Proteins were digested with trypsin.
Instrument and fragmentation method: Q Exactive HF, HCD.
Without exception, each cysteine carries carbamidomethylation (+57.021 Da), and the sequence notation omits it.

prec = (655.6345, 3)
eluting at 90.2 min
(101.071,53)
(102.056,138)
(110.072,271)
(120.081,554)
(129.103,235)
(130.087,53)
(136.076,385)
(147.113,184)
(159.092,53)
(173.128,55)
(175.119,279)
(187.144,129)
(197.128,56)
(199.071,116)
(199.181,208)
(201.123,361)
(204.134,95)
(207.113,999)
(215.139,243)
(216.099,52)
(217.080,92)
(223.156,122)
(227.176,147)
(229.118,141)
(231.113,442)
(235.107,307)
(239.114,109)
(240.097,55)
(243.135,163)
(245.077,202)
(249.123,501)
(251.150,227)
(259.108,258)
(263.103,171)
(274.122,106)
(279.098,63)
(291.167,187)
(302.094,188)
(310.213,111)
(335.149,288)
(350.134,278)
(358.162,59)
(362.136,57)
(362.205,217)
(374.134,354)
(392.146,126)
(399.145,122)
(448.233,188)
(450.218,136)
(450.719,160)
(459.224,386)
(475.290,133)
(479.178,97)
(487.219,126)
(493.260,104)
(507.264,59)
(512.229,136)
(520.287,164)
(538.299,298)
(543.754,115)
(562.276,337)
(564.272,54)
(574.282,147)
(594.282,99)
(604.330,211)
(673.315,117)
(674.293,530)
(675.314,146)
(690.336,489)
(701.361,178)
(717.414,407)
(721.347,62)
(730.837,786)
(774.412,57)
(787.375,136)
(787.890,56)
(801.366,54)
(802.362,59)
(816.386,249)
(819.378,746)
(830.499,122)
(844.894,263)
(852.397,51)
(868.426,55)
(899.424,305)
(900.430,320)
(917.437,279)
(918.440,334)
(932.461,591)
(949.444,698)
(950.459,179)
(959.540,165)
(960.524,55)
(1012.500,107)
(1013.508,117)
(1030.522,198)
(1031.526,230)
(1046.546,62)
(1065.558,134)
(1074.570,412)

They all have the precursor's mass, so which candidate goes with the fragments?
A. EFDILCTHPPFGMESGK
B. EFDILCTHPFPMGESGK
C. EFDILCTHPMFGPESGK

Option C: EFDILCTHPMFGPESGK. The b and y ions that match come to 13 for A, 13 for B and 15 for C.

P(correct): 99%
Fragment ions:
102.056: a1+
110.072: H immonium
120.081: F immonium
129.103: y1-H2O+
130.087: y1-NH3+
147.113: y1+
204.134: y2+
249.123: a2+
259.108: b2-H2O+
291.167: y3+
374.134: b3-H2O+
392.146: b3+
399.145: internal CTH
487.219: b4-H2O+
512.229: internal LCTH
543.754: y10++
574.282: y6+
594.282: y11++
674.293: y12++
721.347: y7+
730.837: y13++
787.375: y14++
844.894: y15++
852.397: y8+
918.440: y16++
949.444: y9+
Likely interfering peptide: HLSSLYDTLLEQNLCR [z=3] - y1+ 175.119, b2+ 251.150, y2+ 335.149, y3+ 448.233, b5+ 538.299, y4+ 562.276, y5+ 690.336, b6+ 701.361, b7+ 816.386, y6+ 819.378, b8+ 917.437, y7+ 932.461, b9+ 1030.522